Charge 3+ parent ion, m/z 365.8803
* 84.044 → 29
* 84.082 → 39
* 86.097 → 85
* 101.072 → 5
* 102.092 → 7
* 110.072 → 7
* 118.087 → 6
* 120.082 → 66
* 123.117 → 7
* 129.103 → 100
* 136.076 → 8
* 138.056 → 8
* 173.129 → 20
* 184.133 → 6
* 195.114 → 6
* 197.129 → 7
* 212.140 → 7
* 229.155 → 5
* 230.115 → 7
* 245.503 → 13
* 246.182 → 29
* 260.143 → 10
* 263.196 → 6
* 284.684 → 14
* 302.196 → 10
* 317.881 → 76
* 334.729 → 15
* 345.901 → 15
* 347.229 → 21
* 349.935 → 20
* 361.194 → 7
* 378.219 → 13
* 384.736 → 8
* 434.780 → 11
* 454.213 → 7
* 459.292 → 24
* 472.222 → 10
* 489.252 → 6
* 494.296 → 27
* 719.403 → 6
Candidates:
* KMTQLFTKV	confident, 99%
Molecular formula: C50H86N12O13S
Bonds covered: 7 of 8
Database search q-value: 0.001
Source protein: Hypoxia-inducible factor 1-alpha (HIF1A, Q16665)
Organism: Homo sapiens
Measured neutral mass: 1094.619 Da
Residues whose order the peaks leave open: K1-M2
Annotated peaks: 84.044 [Imm-Q-NH3], 84.082 [Imm-K-NH3], 86.097 [Imm-L/I], 101.072 [Imm-Q], 118.087 [y1], 120.082 [Imm-F], 229.155 [y2-NH3], 246.182 [y2], 260.143 [b2], 347.229 [y3], 361.194 [b3], 472.222 [b4-NH3], 489.252 [b4], 494.296 [y4]

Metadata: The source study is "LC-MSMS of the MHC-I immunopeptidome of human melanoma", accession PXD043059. The sample was sourced from Homo sapiens. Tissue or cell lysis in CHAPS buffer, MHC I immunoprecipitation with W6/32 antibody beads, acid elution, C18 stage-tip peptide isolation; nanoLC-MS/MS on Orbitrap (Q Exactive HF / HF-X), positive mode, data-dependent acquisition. Sample conditions: extract: MHC class I immunoprecipitated peptides. The peptides went into the measurement without being digested by a protease.